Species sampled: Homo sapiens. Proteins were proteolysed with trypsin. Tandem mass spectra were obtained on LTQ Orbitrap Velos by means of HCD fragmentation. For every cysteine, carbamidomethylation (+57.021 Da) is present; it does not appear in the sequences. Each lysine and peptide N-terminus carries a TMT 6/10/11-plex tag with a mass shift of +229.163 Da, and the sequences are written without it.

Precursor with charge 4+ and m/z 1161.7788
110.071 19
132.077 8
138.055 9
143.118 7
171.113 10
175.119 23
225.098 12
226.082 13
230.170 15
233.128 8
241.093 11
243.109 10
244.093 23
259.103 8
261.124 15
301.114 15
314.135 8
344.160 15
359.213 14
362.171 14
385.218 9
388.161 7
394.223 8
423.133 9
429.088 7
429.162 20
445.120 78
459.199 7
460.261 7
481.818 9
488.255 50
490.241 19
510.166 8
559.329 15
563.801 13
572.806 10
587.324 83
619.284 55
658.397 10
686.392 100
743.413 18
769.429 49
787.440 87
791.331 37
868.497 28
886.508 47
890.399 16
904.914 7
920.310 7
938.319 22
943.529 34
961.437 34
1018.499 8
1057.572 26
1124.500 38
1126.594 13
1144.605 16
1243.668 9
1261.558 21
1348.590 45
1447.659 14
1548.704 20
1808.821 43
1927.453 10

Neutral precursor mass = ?
First m/z − 1.00728, then × 4: 4643.086 Da.

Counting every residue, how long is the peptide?
The peptide is 39 residues long.

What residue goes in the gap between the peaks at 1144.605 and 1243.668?
Gap: 99.063 | Match: valine (V) | Residue mass: 99.068

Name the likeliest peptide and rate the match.
EEVVTVGNSVNEGLNQPTDDSCFDPYTVSHYAVGDEWER
Conf.: confident, 99%

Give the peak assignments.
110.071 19 imm H
132.077 8 none
138.055 9 none
143.118 7 int(GL-CO)
171.113 10 int(GL)
175.119 23 y1
225.098 12 int(SH)
226.082 13 int(NE-H2O)
230.170 15 cleaved tag
233.128 8 int(PY-CO)
241.093 11 int(GNS-H2O)
243.109 10 int(NQ)
244.093 23 int(NE)
259.103 8 int(GNS)
261.124 15 int(PY)
301.114 15 int(NEG)
314.135 8 int(PTD)
344.160 15 int(PYT-H2O)
359.213 14 b1
362.171 14 int(PYT)
385.218 9 none
388.161 7 int(SHY)
394.223 8 none
423.133 9 int(CFD)
429.088 7 none
429.162 20 int(PTDD)
445.120 78 none
459.199 7 int(SHYA)
460.261 7 a2
481.818 9 none
488.255 50 b2
490.241 19 y3
510.166 8 int(DSCF)
559.329 15 a3
563.801 13 none
572.806 10 none
587.324 83 b3
619.284 55 y4
658.397 10 a4
686.392 100 b4
743.413 18 none
769.429 49 b5-H2O
787.440 87 b5
791.331 37 y6
868.497 28 b6-H2O
886.508 47 b6
890.399 16 y7
904.914 7 y15^2
920.310 7 none
938.319 22 none
943.529 34 b7
961.437 34 y8
1018.499 8 none
1057.572 26 b8
1124.500 38 y9
1126.594 13 b9-H2O
1144.605 16 b9
1243.668 9 b10
1261.558 21 y10
1348.590 45 y11
1447.659 14 y12
1548.704 20 y13
1808.821 43 y15
1927.453 10 none

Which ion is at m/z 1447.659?
m/z 1447.659 is y12: the last 12 residues (VSHYAVGDEWER), charge 1+.

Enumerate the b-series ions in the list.
b1, b2, b3, b4, b5, b6, b7, b8, b9 and b10.

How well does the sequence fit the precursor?
The computed m/z is 1161.7791; the error is therefore -0.3 ppm.

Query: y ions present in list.
y1, y3, y4, y6, y7, y8, y9, y10, y11, y12, y13 and y15.